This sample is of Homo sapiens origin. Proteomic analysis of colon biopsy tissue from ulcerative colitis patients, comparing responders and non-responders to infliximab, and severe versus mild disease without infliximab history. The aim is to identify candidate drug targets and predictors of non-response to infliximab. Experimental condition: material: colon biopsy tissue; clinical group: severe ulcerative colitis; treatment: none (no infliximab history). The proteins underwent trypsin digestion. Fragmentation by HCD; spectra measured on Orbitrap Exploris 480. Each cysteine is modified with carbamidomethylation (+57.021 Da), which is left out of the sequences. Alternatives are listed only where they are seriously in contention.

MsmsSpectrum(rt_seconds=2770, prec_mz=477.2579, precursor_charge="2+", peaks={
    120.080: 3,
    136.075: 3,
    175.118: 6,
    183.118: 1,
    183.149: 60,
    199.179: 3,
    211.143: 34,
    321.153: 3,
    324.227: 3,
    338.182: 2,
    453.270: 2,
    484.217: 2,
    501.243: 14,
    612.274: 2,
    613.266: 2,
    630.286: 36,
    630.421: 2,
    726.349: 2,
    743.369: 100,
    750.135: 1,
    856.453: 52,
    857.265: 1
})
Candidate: PLIEYYR - 99%
Modified residues: none | Formula: C46H68N10O12 | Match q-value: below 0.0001 | Precursor neutral mass: 952.501 Da | Specificity: one end was not made by the enzyme
Peak identities: 136.075 immonium Y, 175.118 y1, 183.149 a2, 211.143 b2, 321.153 y2-17, 324.227 b3, 338.182 y2, 453.270 b4, 484.217 y3-17, 501.243 y3, 612.274 y4-18, 630.286 y4, 726.349 y5-17, 743.369 y5, 856.453 y6